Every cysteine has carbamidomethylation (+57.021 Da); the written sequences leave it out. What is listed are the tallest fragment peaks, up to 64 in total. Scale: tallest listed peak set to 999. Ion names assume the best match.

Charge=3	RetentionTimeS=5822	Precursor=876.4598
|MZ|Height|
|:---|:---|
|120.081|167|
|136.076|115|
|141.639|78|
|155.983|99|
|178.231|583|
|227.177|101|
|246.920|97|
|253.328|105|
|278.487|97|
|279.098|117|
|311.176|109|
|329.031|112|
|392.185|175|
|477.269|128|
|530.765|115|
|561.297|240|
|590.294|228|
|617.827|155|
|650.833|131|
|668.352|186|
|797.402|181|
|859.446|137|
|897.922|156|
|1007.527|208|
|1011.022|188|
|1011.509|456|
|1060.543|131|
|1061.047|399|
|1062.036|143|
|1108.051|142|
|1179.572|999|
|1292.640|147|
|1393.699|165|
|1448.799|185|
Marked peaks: 120.081 (Imm-F), 136.076 (Imm-Y), 279.098 (int(DY)), 311.176 (b4), 561.297 (b11^2), 590.294 (y9^2), 617.827 (b12^2), 668.352 (b13^2), 797.402 (b8), 1007.527 (b10), 1179.572 (y9), 1292.640 (y10), 1393.699 (y11), 1448.799 (b14)
ID: AAAPDRTNPLNITLPFSFIDYYK (confidence 90%)
Elemental formula: C123H183N29O35 | Monoisotopic mass: 2626.3431 Da | Error: +5.5 ppm | Explained intensity: 47% | Bond coverage: 7 of 22 | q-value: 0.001 | Neutral mass: 2626.358 Da | Residues whose order the peaks leave open: A1-P4, D5-N8, P9-L10, P15-K23

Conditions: The sample was sourced from Mus musculus. Sample details: strain: MIN6; material: small extracellular vesicles from beta cells; treatment: pro-inflammatory cytokines. The sample was digested using trypsin. Precursors were fragmented using HCD; instrument: Orbitrap Fusion Lumos.